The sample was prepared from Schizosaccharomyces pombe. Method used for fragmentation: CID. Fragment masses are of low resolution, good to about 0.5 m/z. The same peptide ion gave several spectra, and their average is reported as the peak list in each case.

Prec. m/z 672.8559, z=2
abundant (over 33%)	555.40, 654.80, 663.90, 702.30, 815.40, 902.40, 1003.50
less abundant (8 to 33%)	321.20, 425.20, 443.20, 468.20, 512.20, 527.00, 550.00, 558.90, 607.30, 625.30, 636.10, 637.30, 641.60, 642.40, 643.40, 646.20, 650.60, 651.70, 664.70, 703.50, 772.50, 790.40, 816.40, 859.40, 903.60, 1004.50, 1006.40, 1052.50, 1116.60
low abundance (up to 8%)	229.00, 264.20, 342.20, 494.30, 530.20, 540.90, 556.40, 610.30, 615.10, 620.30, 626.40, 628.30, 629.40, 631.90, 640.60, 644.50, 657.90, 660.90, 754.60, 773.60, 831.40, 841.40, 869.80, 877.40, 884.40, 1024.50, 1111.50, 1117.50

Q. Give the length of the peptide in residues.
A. It contains 12 residues.

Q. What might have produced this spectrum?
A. LDLTSLFSFSSK
ID confidence: very high, 99%

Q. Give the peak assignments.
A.
702.30 y(6)
663.90 prec-H2O++
902.40 y(8)
555.40 y(5)
1003.50 y(9)
815.40 y(7)
643.40 b(6)
468.20 y(4)
1116.60 y(10)
625.30 b(6)-H2O
903.60 y(8) iso1
512.20 b(5)-H2O
772.50 b(7)-H2O
790.40 b(7)
321.20 y(3)
558.90 y(10)++
1004.50 y(9) iso1
443.20 b(4)
607.30 y(11)-H2O++
425.20 b(4)-H2O
859.40 b(8)-H2O
816.40 y(7) iso1
877.40 b(8)
1117.50 y(10) iso1
1024.50 b(9)
626.40 b(6)-H2O iso1
530.20 b(5)
556.40 y(5) iso1
884.40 y(8)-H2O
644.50 b(6) iso1
773.60 b(7)-H2O iso1
229.00 b(2)
342.20 b(3)
1111.50 b(10)

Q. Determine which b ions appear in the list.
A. b2, b3, b4, b5, b6, b7, b8, b9 and b10.

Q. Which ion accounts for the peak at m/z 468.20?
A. Peak at m/z 468.20, assigned y(4): the last 4 residues (FSSK), charge 1+.

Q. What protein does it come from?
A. Shk1 kinase-binding protein 15 (skb15, O74453), residues 188 to 199.

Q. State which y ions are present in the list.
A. y3, y4, y5, y6, y7, y8, y9 and y10.